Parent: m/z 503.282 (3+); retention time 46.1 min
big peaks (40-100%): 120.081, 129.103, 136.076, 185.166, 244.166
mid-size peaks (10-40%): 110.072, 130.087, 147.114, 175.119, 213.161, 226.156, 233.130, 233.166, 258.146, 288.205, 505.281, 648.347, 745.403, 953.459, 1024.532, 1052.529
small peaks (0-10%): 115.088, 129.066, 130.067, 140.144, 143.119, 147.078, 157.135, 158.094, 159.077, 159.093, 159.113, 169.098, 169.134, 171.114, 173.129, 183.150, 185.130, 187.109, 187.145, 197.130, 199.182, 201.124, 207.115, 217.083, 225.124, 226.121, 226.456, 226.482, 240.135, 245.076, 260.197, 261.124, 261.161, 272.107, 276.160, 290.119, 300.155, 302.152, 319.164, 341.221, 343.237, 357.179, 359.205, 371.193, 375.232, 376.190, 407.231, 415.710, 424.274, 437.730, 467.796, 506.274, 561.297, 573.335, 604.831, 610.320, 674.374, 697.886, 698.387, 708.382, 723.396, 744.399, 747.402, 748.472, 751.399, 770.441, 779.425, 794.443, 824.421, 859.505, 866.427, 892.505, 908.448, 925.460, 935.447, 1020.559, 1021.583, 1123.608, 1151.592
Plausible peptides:
- IVSSTGALALTEVPK plus a sodium ion in place of a proton (+21.982 Da), site not determined	90%
Measured neutral mass: 1506.824 Da
Annotated peaks: {"147.114": "y1", "244.166": "y2", "343.237": "y3", "708.382": "y6", "779.425": "y7", "892.505": "y8", "1020.559": "y10", "604.831": "y12^2", "648.347": "y13^2", "697.886": "y14^2", "213.161": "b2", "129.103": "y1-18", "130.087": "y1-17", "226.156": "y2-18", "185.166": "a2", "698.387": "y14^2 13C"}

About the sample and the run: enzyme=trypsin. MS/MS fragmentation: HCD.